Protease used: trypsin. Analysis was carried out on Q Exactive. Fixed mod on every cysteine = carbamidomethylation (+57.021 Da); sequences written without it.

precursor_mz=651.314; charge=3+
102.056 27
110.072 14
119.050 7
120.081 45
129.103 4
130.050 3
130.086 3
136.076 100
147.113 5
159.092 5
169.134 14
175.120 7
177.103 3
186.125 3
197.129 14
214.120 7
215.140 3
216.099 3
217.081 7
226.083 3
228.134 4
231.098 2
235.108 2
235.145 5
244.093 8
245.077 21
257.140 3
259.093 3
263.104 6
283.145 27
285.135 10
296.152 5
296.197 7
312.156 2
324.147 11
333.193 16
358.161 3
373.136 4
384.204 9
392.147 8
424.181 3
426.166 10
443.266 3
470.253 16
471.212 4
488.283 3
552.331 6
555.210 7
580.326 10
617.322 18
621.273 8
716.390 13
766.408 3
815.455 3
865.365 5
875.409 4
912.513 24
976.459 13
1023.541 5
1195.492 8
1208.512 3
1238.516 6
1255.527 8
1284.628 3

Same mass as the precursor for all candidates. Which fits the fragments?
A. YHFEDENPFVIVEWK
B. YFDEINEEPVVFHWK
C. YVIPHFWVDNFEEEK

Final answer: B, YFDEINEEPVVFHWK.

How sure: secure
Ion assignments: immonium E = 102.06, immonium H = 110.07, immonium F = 120.08, y1-H2O = 129.10, y1-NH3 = 130.09, immonium Y = 136.08, y1 = 147.11, immonium W = 159.09, internal PV-CO = 169.13, internal PV = 197.13, internal NE-CO = 216.10, internal DE-CO = 217.08, internal NE-H2O = 226.08, internal IN = 228.13, internal EE-CO = 231.10, internal FD-CO = 235.11, internal NE = 244.09, internal DE = 245.08, internal FH-CO = 257.14, internal EE = 259.09, internal FD = 263.10, a2 = 283.15, internal FH = 285.14, internal HW-CO = 296.15, internal PVV = 296.20, internal HW = 324.15, y2 = 333.19, internal DEI = 358.16, internal NEE = 373.14, internal VFH = 384.20, internal FDE = 392.15, b3 = 426.17, internal PVVF = 443.27, y3 = 470.25, internal FHW = 471.21, b4 = 555.21, internal PVVFH = 580.33, y4 = 617.32, y5 = 716.39, internal PVVFHW = 766.41, y6 = 815.46, y7 = 912.51, y8-H2O = 1023.54, y10 = 1284.63